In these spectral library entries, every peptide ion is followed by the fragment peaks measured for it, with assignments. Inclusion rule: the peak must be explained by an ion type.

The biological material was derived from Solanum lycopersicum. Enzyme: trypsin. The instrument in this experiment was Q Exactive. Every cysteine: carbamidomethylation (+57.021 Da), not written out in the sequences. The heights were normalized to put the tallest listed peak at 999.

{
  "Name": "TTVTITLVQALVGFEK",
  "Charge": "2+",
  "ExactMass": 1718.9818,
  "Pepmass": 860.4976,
  "ions": [[120.081, 413, "imm(F)"], [129.102, 169, "y1-H2O"], [130.086, 125, "y1-NH3"], [185.092, 454, "b2-H2O"], [187.145, 102, "internal TI-CO"], [203.103, 343, "b2"], [215.139, 150, "internal TI"], [276.154, 95, "y2"], [284.161, 454, "b3-H2O"], [385.208, 653, "b4-H2O"], [403.219, 149, "b4"], [480.247, 498, "y4"], [498.291, 121, "b5-H2O"], [579.318, 347, "y5"], [692.398, 153, "y6"], [763.432, 451, "y7"], [874.472, 114, "y8-NH3"], [891.497, 419, "y8"], [990.561, 609, "y9"], [1103.645, 354, "y10"], [1204.691, 999, "y11"], [1317.783, 108, "y12"], [1418.832, 170, "y13"], [1419.833, 271, "y13 M+1"]]
}
Conf.: 99%

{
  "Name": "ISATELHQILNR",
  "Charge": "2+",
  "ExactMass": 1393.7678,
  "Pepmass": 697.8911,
  "ions": [[110.072, 322, "imm(H)"], [173.129, 154, "a2"], [175.119, 241, "y1"], [183.113, 150, "b2-H2O"], [201.123, 160, "b2"], [254.150, 172, "b3-H2O"], [260.124, 57, "internal SAT"], [289.162, 61, "y2"], [355.198, 50, "b4-H2O"], [373.211, 54, "b4"], [389.169, 70, "internal SATE"], [390.728, 241, "y6++"], [402.246, 164, "y3"], [447.268, 63, "y7++"], [484.238, 46, "b5-H2O"], [502.253, 93, "b5"], [515.330, 266, "y4"], [562.314, 178, "y9++"], [588.830, 46, "y10-H2O++"], [597.835, 184, "y10++"], [632.345, 94, "y11-H2O++"], [641.352, 332, "y11++"], [643.390, 460, "y5"], [689.384, 74, "parent-NH3++"], [780.449, 999, "y6"], [893.531, 431, "y7"], [993.526, 92, "b9"], [1022.576, 316, "y8"], [1123.626, 252, "y9"], [1194.665, 221, "y10"], [1281.698, 160, "y11"]]
}
Conf.: 99%

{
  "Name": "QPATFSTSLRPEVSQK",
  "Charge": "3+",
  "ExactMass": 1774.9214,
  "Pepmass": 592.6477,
  "ions": [[120.081, 495, "imm(F)"], [129.103, 999, "y1-H2O"], [130.086, 484, "y1-NH3"], [147.113, 699, "y1"], [173.092, 263, "y3-NH3++"], [208.108, 774, "b2-H2O"], [209.092, 584, "b2-NH3"], [216.097, 128, "internal SQ"], [257.161, 198, "y2-H2O"], [258.144, 322, "y2-NH3"], [362.205, 263, "y3"], [381.178, 268, "b4-NH3"], [572.818, 146, "y10++"], [586.645, 830, "parent-H2O+++"], [607.824, 167, "y11-NH3++"], [616.336, 924, "y11++"], [649.330, 631, "b12-H2O++"], [687.368, 219, "y6"], [689.870, 403, "y12++"], [690.372, 467, "y12++ M+1"], [698.866, 172, "b13-H2O++"], [740.385, 187, "y13++"], [740.892, 226, "y13++ M+1"], [742.383, 358, "b14-H2O++"], [751.385, 286, "b14++"], [775.914, 292, "y14++"], [806.406, 306, "b15-H2O++"], [806.910, 376, "b15-NH3++"], [815.419, 150, "b15++"], [1043.588, 214, "y9"], [1144.630, 159, "y10"], [1231.673, 192, "y11"]]
}
Conf.: 99%

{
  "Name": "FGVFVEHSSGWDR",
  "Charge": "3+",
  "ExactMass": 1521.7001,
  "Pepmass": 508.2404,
  "ions": [[110.072, 104, "imm(H)"], [120.081, 999, "imm(F)"], [129.102, 105, "internal GV-CO"], [157.098, 17, "internal GV"], [175.119, 162, "y1"], [177.102, 84, "a2"], [205.097, 121, "b2"], [219.149, 141, "internal VF-CO"], [247.144, 68, "internal VF"], [267.108, 27, "internal EH"], [304.166, 80, "b3"], [413.685, 46, "y7-H2O++"], [422.689, 84, "y7++"], [478.205, 13, "y8-H2O++"], [487.205, 19, "y8++"], [533.246, 23, "y4"], [536.747, 21, "y9++"], [610.282, 59, "y10++"], [620.281, 72, "y5"], [688.324, 15, "y12++"], [707.311, 230, "y6"], [844.369, 157, "y7"], [955.401, 49, "y8-H2O"], [973.413, 168, "y8"], [1072.489, 58, "y9"], [1219.544, 15, "y10"]]
}
Conf.: 99%

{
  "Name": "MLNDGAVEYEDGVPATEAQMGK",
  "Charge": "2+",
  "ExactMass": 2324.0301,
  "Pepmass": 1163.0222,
  "ions": [[204.135, 68, "y2"], [217.137, 78, "a2"], [230.078, 29, "internal ND"], [244.094, 34, "internal DGA"], [245.132, 31, "b2"], [287.100, 61, "internal NDG"], [335.174, 70, "y3"], [343.163, 25, "internal LND"], [358.137, 71, "internal NDGA"], [359.175, 36, "b3"], [446.209, 26, "y4-NH3"], [463.234, 40, "y4"], [474.202, 69, "b4"], [534.271, 132, "y5"], [585.240, 27, "b6-NH3"], [598.281, 69, "internal PATEAQ"], [602.265, 90, "b6"], [663.311, 71, "y6"], [684.312, 38, "b7-NH3"], [764.359, 113, "y7"], [804.354, 35, "y15-NH3++"], [830.368, 23, "b8"], [835.397, 25, "y8"], [914.444, 75, "y9-H2O"], [932.450, 999, "y9"], [1088.540, 158, "y11"], [1203.567, 109, "y12"], [1332.627, 161, "y13"], [1495.653, 189, "y14"], [1606.686, 31, "y15-H2O"], [1624.721, 141, "y15"], [1723.777, 72, "y16"]]
}
Conf.: 99%